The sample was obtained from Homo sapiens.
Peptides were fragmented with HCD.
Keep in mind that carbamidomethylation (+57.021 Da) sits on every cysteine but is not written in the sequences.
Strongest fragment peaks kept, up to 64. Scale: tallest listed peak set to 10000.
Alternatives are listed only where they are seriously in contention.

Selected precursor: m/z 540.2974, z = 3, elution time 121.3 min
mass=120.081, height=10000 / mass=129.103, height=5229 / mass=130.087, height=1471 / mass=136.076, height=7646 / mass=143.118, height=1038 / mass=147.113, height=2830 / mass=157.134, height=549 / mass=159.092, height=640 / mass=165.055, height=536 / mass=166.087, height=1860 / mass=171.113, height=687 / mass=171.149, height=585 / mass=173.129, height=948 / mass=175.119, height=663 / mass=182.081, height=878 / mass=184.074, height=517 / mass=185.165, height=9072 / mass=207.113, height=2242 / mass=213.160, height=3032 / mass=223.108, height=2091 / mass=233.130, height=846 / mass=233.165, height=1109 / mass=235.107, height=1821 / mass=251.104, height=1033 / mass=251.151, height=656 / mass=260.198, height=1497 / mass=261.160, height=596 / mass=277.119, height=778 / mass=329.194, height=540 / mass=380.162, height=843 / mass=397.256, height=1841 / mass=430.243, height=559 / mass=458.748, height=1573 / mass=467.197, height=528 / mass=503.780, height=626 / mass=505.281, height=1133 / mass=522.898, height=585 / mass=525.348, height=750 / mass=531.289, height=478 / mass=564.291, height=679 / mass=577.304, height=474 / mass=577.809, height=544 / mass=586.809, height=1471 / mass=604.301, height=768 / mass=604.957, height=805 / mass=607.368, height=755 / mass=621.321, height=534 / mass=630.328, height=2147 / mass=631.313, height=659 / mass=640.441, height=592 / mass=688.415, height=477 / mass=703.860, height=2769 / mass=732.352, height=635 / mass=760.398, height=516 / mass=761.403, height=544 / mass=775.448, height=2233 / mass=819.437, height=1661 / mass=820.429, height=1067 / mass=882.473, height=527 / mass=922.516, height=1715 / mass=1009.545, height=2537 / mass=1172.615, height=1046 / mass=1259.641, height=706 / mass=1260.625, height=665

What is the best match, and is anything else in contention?
VLFSYSFSYKHLK
Conf.: 90%

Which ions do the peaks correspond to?
immonium F (120.08), y1-18 (129.10), y1-17 (130.09), immonium Y (136.08), y1 (147.11), a2 (185.17), int FS-28 (207.11), b2 (213.16), int SY-28 (223.11), int LF-28 (233.17), int FS (235.11), int SY (251.10), int HL (251.15), y2 (260.20), int LF (261.16), y3 (397.26), y8(2+) (505.28), y4 (525.35), y9-18(2+) (577.81), y9(2+) (586.81), y10-18(2+) (621.32), y10(2+) (630.33), y5 (688.42), y11(2+) (703.86), y12(2+) (760.40), y6 (775.45), y7 (922.52), y8 (1009.55), y9 (1172.62), y10 (1259.64)

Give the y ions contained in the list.
y1, y2, y3, y4, y5, y6, y7, y8, y9, y10, y11 and y12.

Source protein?
ATP synthase F(0) complex subunit f, mitochondrial (ATP5MF, P56134), residues 74 to 86.

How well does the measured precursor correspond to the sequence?
The m/z calculates to 540.2924, so the error is +9.2 ppm.

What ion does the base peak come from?
m/z 120.081 is assigned as immonium F, that is, the immonium ion of phenylalanine.